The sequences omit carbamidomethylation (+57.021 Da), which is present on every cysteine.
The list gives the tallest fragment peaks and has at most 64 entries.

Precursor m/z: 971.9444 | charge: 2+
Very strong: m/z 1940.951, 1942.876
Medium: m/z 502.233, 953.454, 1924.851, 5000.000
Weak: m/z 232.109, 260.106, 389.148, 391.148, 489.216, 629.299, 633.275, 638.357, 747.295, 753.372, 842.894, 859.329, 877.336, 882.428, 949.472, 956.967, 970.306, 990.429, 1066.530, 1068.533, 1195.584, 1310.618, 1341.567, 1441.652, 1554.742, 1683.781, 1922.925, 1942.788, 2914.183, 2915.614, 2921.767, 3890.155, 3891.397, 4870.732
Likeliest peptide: CVELMDEIAEDKESFK [0.99]
Formula: C82H131N19O31S2
Calculated monoisotopic mass: 1941.8700 Da
Error: +2.2 ppm
Backbone bonds with an ion: 10 of 15
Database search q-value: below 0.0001
Peak labels: precursor (1942.876), b4 (502.233), y8 (953.454), y7 (882.428), b3 (389.148), y14 (1683.781), b5 (633.275), y5 (638.357), y13 (1554.742), y11 (1310.618), y10 (1195.584), y6 (753.372), b8 (990.429), b2 (260.106), y12 (1441.652), a2 (232.109), b7-H2O (859.329), y9 (1066.530), b7 (877.336)

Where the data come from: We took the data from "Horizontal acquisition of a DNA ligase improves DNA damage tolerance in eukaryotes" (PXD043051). Organism of origin: Adineta vaga. Sample details: material: whole animal soluble protein extract. The enzyme used for digestion was trypsin. Spectra from timsTOF Pro.